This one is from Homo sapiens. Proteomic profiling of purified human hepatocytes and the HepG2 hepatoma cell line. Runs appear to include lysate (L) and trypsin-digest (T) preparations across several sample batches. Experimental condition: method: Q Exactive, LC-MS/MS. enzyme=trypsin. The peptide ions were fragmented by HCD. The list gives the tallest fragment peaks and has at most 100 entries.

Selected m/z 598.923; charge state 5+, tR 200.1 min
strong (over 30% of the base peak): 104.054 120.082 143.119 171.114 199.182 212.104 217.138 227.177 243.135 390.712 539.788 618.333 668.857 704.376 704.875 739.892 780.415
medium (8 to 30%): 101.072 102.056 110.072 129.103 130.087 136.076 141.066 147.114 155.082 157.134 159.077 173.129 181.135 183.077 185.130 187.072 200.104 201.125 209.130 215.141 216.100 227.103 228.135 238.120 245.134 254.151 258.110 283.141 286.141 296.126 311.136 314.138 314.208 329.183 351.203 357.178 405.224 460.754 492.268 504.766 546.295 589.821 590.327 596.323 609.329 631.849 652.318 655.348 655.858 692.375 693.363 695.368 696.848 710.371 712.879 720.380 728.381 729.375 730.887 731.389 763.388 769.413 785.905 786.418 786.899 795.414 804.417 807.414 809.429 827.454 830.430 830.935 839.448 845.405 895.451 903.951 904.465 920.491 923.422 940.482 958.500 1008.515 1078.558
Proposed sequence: LISPESTVMLLEAQAATGGIIDPHRNEK, probability 99%
Modified residues: none | Chemical formula: C129H216N36O43S | Calculated monoisotopic mass: 2989.5543 Da | From protein: Desmoplakin (DSP, P15924) | Residues: 2039-2066 | Species: Homo sapiens
Marked peaks: 101.072 immonium Q, 102.056 immonium E, 104.054 immonium M, 110.072 immonium H, 129.103 y1-H2O, 130.087 y1-NH3, 141.066 internal TG-H2O, 143.119 internal GI-CO, 147.114 y1, 159.077 internal TG, 171.114 internal GI, 173.129 internal IS-CO, 199.182 a2, 200.104 internal AQ, 201.125 internal IS, 215.141 internal LE-CO, 216.100 internal TGG, 217.138 internal ML-CO, 227.103 internal PE, 227.177 b2, 228.135 internal GGI, 243.135 internal LE, 245.134 internal ML, 296.126 internal SPE-H2O, 314.138 internal SPE, 314.208 b3, 329.183 internal TGGI, 390.712 y6 2+, 504.766 y8 2+, 546.295 y4, 589.821 y10 2+, 590.327 y10 2+ M+1, 609.329 b6-H2O, 618.333 y11 2+, 668.857 y12 2+, 695.368 y13-H2O 2+, 704.376 y13 2+, 704.875 y13 2+ M+1, 710.371 b7-H2O, 728.381 b7, 730.887 y14-H2O 2+, 731.389 y14-NH3 2+, 739.892 y14 2+, 763.388 y6-NH3, 780.415 y6, 795.414 y15-NH3 2+, 809.429 b8-H2O, 827.454 b8, 830.430 y16-H2O 2+, 830.935 y16-NH3 2+, 839.448 y16 2+, 895.451 y7, 903.951 y17 2+, 940.482 b9-H2O, 958.500 b9, 1008.515 y8